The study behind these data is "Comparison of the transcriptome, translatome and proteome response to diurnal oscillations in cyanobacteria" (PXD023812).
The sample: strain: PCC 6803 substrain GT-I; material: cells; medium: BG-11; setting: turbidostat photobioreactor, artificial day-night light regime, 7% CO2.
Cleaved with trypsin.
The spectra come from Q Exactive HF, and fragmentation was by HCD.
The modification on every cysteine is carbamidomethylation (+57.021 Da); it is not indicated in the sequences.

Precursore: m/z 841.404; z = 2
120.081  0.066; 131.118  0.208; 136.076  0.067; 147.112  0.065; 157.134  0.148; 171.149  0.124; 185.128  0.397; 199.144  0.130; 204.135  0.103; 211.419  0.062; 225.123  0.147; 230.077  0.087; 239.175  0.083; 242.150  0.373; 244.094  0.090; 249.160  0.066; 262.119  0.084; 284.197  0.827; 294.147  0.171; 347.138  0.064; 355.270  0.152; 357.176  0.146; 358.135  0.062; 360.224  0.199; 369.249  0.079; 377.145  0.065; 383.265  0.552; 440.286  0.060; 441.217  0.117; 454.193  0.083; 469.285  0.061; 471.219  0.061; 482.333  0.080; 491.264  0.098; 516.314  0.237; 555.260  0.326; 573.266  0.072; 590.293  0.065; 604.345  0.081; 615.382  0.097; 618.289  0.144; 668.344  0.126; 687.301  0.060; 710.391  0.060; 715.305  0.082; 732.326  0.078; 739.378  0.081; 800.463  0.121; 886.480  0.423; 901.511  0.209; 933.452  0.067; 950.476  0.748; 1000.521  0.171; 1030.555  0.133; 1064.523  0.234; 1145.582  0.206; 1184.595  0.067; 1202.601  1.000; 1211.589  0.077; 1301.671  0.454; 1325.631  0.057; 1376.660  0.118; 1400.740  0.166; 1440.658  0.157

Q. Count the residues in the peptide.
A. 14 amino acid residues.

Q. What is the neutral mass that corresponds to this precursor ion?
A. The m/z less the proton mass (1.00728), all multiplied by 2, is 1680.793 Da.

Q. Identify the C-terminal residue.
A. Residue: lysine (K).

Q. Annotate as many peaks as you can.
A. 147.112 y1, 294.147 y2, 441.217 y3, 555.260 y4, 668.344 y5, 739.378 y6, 950.476 y8, 1064.523 y9, 1211.589 y10, 1325.631 y11, 1440.658 y12, 242.150 b2, 357.176 b3, 471.219 b4, 618.289 b5, 732.326 b6, 491.264 y4-CH4SO, 604.345 y5-CH4SO, 886.480 y8-CH4SO, 933.452 y8-NH3, 1000.521 y9-CH4SO, 1376.660 y12-CH4SO, 225.123 b2-NH3, 454.193 b4-NH3, 715.305 b6-NH3, 590.293 a5, 358.135 internal QDN, 377.145 internal DNF, 120.081 Imm-F

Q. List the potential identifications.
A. LQDNFNPNAINFM(+15.99)K (confidence 0.99)

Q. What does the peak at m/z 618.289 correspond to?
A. m/z 618.289, ion b5, the first 5 residues (LQDNF), charge 1+.